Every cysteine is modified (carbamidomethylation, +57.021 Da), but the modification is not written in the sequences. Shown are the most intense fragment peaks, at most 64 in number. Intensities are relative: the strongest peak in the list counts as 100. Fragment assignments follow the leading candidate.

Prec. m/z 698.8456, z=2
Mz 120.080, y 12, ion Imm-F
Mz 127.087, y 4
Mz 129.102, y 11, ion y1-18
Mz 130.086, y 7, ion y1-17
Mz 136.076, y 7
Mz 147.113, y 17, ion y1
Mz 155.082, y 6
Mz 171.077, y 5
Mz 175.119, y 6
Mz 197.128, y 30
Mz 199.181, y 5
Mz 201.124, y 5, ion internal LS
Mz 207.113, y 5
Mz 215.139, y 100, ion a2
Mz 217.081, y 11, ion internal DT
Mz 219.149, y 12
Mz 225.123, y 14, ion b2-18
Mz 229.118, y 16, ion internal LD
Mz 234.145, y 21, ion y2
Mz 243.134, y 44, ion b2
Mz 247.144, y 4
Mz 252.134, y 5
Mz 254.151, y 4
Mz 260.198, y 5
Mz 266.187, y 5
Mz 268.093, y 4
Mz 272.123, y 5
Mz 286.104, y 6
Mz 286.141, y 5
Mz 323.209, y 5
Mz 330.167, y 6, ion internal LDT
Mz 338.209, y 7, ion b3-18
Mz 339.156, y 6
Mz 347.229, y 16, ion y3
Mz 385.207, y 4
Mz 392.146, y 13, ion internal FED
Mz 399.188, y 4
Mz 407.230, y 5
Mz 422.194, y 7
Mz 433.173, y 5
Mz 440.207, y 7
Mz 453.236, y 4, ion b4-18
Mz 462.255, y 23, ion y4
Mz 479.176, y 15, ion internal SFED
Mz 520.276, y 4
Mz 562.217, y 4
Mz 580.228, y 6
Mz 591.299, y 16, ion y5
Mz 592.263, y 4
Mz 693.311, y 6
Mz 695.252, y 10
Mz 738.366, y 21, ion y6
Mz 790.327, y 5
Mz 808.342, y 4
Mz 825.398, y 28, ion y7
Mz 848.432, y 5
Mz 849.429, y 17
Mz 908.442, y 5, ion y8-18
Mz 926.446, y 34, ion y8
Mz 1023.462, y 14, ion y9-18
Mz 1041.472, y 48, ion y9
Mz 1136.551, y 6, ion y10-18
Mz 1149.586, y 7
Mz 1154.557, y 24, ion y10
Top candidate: ELLDTSFEDLSK - 99%
PTMs: none; Mass error: -0.2 ppm; Intensity explained: 69%; Bonds covered: 10 of 11; Source protein: Ribonuclease P protein subunit p38 (RPP38, P78345); Location: 230-241; Species: Homo sapiens; Order not fixed by the main ion series: E1-L2

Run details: The sample material stems from Homo sapiens. Sample details: clinical group: histologically normal; time: adult; material: CD4+ T cells; extract: basic reversed-phase peptide fractionation; method: basic reversed-phase fractionation, LTQ Orbitrap Elite; fraction: 14. Digestion: trypsin. How were the ions fragmented? By HCD.